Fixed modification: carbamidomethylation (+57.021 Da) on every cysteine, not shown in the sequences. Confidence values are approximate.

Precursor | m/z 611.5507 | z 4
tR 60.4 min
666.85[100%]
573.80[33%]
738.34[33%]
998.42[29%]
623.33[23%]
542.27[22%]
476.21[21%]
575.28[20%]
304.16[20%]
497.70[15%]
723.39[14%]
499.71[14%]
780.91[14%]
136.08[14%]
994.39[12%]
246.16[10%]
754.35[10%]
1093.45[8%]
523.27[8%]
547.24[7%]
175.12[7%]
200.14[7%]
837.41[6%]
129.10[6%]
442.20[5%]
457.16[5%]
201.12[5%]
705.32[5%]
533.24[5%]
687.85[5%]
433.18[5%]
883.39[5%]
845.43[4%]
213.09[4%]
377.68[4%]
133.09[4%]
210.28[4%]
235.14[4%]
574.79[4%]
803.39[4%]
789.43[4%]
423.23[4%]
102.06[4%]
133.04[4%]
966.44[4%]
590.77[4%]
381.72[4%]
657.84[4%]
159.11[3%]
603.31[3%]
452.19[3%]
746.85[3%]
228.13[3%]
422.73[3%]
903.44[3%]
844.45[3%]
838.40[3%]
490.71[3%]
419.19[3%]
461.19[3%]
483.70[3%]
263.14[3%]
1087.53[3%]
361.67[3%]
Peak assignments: {"102.06": "immonium E", "175.12": "y1", "201.12": "internal IS", "213.09": "internal DP", "246.16": "y2", "377.68": "b7++", "423.23": "y7++", "442.20": "b8++", "457.16": "internal DPDE", "490.71": "b9-H2O++", "499.71": "b9++", "523.27": "y9++", "542.27": "b5", "573.80": "y10++", "590.77": "b11-H2O++", "623.33": "y11++", "657.84": "y12-H2O++", "666.85": "y12++", "723.39": "y13++", "754.35": "b7", "780.91": "y14++", "845.43": "y15++", "883.39": "b8", "998.42": "b9"}
Best match: AARQDPDEDISVTAESVRQEAR
Probability: 0.99
Molecular formula: C98H163N33O40 | Calculated mass: 2442.1735 Da | Precursor mass error: +0.1 ppm | Bonds covered: 11 of 21 | From protein: Mitogen-activated protein kinase kinase kinase 11 (MAP3K11, Q16584) | Taxon: Homo sapiens | Residues the ladder does not order: A1-D5, P6-D7, A14-E15, S16-E20
Likely also present: SGCRPFCEVYVGDER [z=3] - y2 304.16, y3 419.19, b4 461.19, y4 476.21, y5 575.28, b6 705.32, y6 738.34, y7 837.41, b8 994.39, b9 1093.45

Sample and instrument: The sample comes from Homo sapiens. Sample details: material: cultured breast cancer cells. enzyme=trypsin. The peptide ions were fragmented by HCD.